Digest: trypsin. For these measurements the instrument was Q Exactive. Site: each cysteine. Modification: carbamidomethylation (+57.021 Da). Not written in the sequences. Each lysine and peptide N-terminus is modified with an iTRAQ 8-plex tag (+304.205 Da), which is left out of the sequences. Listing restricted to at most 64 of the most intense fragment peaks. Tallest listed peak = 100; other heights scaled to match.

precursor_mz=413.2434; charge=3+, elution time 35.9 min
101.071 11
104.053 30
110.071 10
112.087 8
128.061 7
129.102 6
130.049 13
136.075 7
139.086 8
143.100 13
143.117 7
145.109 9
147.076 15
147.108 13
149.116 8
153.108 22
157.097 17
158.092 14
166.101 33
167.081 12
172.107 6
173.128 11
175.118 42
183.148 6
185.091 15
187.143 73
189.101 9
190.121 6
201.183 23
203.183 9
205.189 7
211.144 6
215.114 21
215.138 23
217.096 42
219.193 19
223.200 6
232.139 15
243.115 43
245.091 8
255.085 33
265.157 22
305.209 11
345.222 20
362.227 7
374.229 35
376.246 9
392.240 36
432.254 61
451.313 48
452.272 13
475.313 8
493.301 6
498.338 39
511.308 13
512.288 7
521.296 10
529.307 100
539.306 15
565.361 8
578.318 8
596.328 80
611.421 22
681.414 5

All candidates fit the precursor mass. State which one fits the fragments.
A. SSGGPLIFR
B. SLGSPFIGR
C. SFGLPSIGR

(C)

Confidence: 99%
Assigned peaks: 112.087 is R-NH3 immonium | 158.092 is y1-NH3 | 175.118 is y1 | 215.114 is y2-NH3 | 232.139 is y2 | 265.157 is y5++ | 305.209 is whole tag | 345.222 is y3 | 392.240 is b1 | 432.254 is y4 | 511.308 is a2 | 512.288 is y5-NH3 | 521.296 is b2-H2O | 529.307 is y5 | 539.306 is b2 | 578.318 is b3-H2O | 596.328 is b3